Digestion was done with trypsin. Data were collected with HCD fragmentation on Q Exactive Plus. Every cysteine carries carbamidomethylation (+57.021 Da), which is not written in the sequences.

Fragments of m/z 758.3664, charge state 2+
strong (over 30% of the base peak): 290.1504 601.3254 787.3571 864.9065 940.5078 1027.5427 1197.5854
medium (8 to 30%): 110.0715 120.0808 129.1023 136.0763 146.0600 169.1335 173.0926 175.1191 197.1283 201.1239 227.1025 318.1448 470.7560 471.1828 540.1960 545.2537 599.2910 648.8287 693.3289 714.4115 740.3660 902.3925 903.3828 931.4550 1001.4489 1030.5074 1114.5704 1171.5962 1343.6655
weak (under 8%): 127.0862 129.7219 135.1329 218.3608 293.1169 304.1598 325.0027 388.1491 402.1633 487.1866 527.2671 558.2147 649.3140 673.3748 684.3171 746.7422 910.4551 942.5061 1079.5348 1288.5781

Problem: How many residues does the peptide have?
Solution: A total of 15 residues.

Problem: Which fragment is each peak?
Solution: 940.5078 is y8, 601.3254 is y5, 1027.5427 is y9, 714.4115 is y6, 1171.5962 is y11, 175.1191 is y1, 1343.6655 is y13, 470.7560 is y8^2, 173.0926 is b2, 471.1828 is b6-18, 1114.5704 is y10, 304.1598 is y2, 558.2147 is b7-18, 402.1633 is b5

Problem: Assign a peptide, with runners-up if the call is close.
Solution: ATGDGSSPELPSLER (very strong)